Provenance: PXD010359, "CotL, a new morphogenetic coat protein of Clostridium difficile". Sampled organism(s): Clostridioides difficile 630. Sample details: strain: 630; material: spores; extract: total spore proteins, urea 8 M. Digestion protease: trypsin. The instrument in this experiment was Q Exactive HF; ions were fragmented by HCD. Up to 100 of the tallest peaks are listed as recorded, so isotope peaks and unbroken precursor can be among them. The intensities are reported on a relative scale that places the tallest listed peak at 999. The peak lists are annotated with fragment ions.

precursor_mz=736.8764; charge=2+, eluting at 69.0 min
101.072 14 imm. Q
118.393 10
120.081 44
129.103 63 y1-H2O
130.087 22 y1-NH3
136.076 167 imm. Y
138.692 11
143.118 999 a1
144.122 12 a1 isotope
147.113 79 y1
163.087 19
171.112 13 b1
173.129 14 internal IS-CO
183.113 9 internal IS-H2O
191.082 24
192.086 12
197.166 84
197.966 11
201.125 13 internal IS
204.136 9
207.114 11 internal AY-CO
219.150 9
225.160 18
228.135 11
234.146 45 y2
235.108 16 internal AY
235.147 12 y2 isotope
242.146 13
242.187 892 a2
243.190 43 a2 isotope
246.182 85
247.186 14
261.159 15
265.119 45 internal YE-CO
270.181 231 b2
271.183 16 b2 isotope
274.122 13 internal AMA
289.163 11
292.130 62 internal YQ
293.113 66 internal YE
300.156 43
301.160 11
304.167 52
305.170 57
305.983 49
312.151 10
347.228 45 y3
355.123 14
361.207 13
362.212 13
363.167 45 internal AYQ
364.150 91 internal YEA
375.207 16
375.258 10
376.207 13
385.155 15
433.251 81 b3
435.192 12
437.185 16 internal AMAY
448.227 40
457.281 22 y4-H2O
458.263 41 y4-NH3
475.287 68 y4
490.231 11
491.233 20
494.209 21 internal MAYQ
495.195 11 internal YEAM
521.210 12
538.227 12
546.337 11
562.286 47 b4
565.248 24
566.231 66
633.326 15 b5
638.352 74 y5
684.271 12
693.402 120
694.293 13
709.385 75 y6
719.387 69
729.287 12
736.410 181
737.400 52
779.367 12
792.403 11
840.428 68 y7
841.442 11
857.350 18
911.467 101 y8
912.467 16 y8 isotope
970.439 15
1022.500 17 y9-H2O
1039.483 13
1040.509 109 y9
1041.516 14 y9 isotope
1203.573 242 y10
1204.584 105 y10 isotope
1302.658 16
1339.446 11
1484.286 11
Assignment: (cam)-LVYEAMAYQISK
Probability: 0.90
Mods: carbamidomethylation on the N-terminus
Theoretical neutral mass: 1471.7381 Da
Precursor error: +0.1 ppm
Explained intensity: 74%
Protein match: Probable butyrate kinase (buk, Q18CK3)
Protein positions: 275-286
Species: Clostridioides difficile
Precursor neutral mass: 1471.738 Da
Order taken from the database: none